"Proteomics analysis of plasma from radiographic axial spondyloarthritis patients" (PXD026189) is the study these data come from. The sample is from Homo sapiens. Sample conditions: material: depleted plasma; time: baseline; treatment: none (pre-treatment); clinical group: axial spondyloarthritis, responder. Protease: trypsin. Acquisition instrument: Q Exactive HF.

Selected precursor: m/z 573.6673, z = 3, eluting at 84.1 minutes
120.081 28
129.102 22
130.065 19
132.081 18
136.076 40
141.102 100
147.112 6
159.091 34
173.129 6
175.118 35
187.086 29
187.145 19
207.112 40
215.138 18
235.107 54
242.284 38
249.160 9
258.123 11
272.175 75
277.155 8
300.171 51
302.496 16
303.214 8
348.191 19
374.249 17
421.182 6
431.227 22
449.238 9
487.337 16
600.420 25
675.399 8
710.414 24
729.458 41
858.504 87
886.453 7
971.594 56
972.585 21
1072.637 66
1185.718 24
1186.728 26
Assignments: 175.12 (y1+ +R), 303.21 (y2+ +K), 374.25 (y3+ +A), 487.34 (y4+ +L), 600.42 (y5+ +L), 729.46 (y6+ +E), 858.50 (y7+ +Q(+0.98)), 971.59 (y8+ +I), 1072.64 (y9+ +T), 1185.72 (y10+ +L), 710.41 (y12++ +AY), 300.17 (b2+ +LW), 272.18 (a2+), 187.15 (LT-CO internal), 207.11 (AY-CO internal), 215.14 (LT internal), 235.11 (AY internal), 249.16 (YL-CO internal), 258.12 (WA internal), 277.16 (YL internal), 348.19 (AYL internal), 449.24 (AYLT internal), 136.08 (immonium Y), 159.09 (immonium W), 1186.73 (y10+ iso1)
Peptide matches:
1. LWAYLTIQ(+0.98)ELLAKR	secure
Elemental formula: C82H131N19O21
Calculated mass: 1717.9767 Da
Mass error: +2.0 ppm
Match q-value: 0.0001
Protein match: Inter-alpha-trypsin inhibitor heavy chain H1 (ITIH1, P19827)
Protein's organism: Homo sapiens
Stretches of unproven order: L1-W2, A3-Y4